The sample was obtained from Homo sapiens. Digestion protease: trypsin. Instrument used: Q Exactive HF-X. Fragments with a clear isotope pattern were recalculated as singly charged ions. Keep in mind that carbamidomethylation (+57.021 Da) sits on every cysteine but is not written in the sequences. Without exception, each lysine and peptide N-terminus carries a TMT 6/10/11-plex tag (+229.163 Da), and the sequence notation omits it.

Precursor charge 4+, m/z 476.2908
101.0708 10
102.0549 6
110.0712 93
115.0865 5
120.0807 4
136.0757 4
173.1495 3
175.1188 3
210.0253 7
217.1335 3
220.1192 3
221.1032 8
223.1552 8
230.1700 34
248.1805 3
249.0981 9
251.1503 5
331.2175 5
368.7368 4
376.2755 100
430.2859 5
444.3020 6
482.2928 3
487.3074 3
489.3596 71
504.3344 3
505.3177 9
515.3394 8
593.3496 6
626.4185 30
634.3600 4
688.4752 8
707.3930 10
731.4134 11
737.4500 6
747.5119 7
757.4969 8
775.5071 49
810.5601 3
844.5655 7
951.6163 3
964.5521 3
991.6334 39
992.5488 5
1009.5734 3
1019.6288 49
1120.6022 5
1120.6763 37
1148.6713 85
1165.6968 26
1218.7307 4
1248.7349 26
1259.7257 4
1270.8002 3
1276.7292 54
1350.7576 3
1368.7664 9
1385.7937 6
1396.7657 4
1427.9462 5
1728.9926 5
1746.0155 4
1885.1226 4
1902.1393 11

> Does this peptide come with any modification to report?
No.

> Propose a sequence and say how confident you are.
- TKSPFEQHIK (very strong)

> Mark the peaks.
  376.2755 y_1
  489.3596 y_2
  626.4185 y_3
  331.2175 b_1
  688.4752 b_2
  775.5071 b_3
  1019.6288 b_5
  1148.6713 b_6
  1276.7292 b_7
  707.3930 b_8 2+
  737.4500 y_4-NH3
  757.4969 b_3-H2O
  1396.7657 b_8-NH3
  747.5119 a_3
  991.6334 a_5
  1120.6763 a_6
  1248.7349 a_7
  1902.1393 p
  223.1552 HI-CO internal
  251.1503 HI internal
  101.0708 immonium Q
  102.0549 immonium E
  110.0712 immonium H
  120.0807 immonium F
  230.1700 tag ion

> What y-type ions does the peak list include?
y1, y2 and y3.

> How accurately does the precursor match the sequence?
Compared with the calculated m/z (476.2909), the error amounts to -0.1 ppm.

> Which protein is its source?
Protein FAM3C (FAM3C, Q92520), residues 192 to 201.

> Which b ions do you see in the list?
b1, b2, b3, b5, b6, b7 and b8.